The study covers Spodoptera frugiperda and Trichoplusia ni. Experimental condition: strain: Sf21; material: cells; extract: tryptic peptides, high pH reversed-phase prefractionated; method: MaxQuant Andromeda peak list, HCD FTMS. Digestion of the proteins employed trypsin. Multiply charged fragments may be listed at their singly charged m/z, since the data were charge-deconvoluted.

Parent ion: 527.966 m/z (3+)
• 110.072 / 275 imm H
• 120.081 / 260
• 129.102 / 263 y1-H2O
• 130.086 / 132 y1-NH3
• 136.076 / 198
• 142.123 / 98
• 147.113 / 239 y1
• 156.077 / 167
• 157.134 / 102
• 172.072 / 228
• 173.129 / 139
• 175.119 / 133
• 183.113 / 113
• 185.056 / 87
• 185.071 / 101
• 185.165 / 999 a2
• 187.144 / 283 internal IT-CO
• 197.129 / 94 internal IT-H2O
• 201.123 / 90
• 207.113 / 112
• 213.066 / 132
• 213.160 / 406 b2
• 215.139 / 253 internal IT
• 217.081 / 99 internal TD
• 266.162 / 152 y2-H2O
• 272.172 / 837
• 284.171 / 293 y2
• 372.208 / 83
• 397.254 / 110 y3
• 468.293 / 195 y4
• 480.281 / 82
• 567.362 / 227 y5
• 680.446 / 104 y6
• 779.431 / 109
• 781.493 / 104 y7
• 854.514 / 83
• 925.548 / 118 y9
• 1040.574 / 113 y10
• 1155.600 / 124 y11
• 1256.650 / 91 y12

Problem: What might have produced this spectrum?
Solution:
#1 IVITDDGSTIVALHK: 99%

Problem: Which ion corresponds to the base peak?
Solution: The peak at m/z 185.165 comes from a2, that is, the first 2 residues (IV), charge 1+, minus CO.

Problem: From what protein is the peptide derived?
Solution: Large ribosomal subunit protein mL42 (SFRICE_009326, A0A2H1X136, Spodoptera frugiperda), residues 23 to 37.

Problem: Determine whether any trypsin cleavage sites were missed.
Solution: Count: 0.

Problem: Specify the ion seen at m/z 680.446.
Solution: You are looking at y6 at m/z 680.446, which corresponds to the last 6 residues (IVALHK), charge 1+.